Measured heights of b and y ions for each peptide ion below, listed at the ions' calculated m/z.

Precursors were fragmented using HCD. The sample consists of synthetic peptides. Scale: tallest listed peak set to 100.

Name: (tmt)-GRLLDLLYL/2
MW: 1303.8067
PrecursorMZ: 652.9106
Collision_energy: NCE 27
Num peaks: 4
295.1652 25 y2
392.7476 62 b5^2+
505.8316 50 b7^2+
587.3633 100 b8^2+

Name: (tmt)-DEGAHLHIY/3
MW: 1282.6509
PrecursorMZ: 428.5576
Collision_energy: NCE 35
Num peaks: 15
182.0812 35 y1
295.1652 8 y2
341.6872 3 y5^2+
345.1971 19 b1
370.1823 100 b5^2+
426.7243 21 b6^2+
432.2242 4 y3
474.2397 12 b2
495.2538 26 b7^2+
531.2612 21 b3
545.3082 2 y4
551.7958 1 b8^2+
602.2983 40 b4
739.3572 45 b5
852.4413 35 b6

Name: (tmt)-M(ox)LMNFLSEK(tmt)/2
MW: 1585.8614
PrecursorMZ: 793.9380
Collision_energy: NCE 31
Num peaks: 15
376.2757 80 y1
377.2056 50 b1
490.2897 30 b2
505.3183 28 y2
592.3503 97 y3
621.3301 36 b3
705.4344 75 y4
735.3731 27 b4
852.5028 58 y5
882.4415 31 b5
966.5458 100 y6
995.5256 29 b6
1082.5576 14 b7
1097.5863 91 y7
1210.6703 90 y8

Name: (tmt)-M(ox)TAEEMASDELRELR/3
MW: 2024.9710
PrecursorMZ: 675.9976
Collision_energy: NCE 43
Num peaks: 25
175.1190 99 y1
287.1770 4 y4^2+
288.2030 100 y2
343.7190 45 y5^2+
377.2056 5 b1
408.2403 62 y6^2+
417.2456 22 y3
465.7538 7 y7^2+
478.2533 8 b2
509.2698 5 y8^2+
544.7884 7 y9^2+
549.2904 6 b3
573.3467 1 y4
610.3086 11 y10^2+
674.8299 7 y11^2+
678.3330 8 b4
686.4308 5 y5
739.3512 4 y12^2+
774.8698 29 y13^2+
807.3756 12 b5
815.4734 7 y6
825.3936 9 y14^2+
938.4161 1 b6
1017.5323 3 y8
1088.5695 2 y9

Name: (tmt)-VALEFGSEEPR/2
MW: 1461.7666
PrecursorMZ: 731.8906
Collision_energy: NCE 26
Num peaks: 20
175.1190 6 y1
272.1717 100 y2
329.2386 26 b1
400.2757 15 b2
401.2143 12 y3
513.3598 12 b3
530.2569 1 y4
617.2889 2 y5
642.4024 24 b4
674.3104 5 y6
789.4708 8 b5
821.3788 19 y7
846.4922 6 b6
933.5243 4 b7
950.4214 10 y8
1062.5669 20 b8
1063.5055 13 y9
1134.5426 33 y10
1191.6095 67 b9
1288.6622 3 b10

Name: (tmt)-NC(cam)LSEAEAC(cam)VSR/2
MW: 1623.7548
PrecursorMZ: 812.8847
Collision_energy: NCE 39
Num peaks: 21
175.1190 83 y1
262.1510 21 y2
344.2131 85 b1
361.2194 17 y3
504.2438 85 b2
521.2501 16 y4
592.2872 100 y5
617.3278 55 b3
704.3599 48 b4
721.3298 22 y6
792.3669 82 y7
833.4025 91 b5
904.4396 58 b6
921.4095 23 y8
1008.4415 66 y9
1033.4822 72 b7
1104.5193 49 b8
1121.5255 37 y10
1264.5499 26 b9
1281.5562 41 y11
1450.6504 24 b11

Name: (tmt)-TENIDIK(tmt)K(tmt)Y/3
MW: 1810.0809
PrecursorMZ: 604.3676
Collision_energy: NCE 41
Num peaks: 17
182.0812 3 y1
331.2179 17 b1
448.8021 3 y3^2+
460.2605 28 b2
505.3441 37 y4^2+
539.3391 27 y2
562.8576 6 y5^2+
574.3034 38 b3
636.8818 8 b7^2+
676.4211 7 y7^2+
687.3875 12 b4
740.9424 5 y8^2+
802.4144 100 b5
896.5970 8 y3
915.4985 19 b6
1009.6810 4 y4
1124.7080 9 y5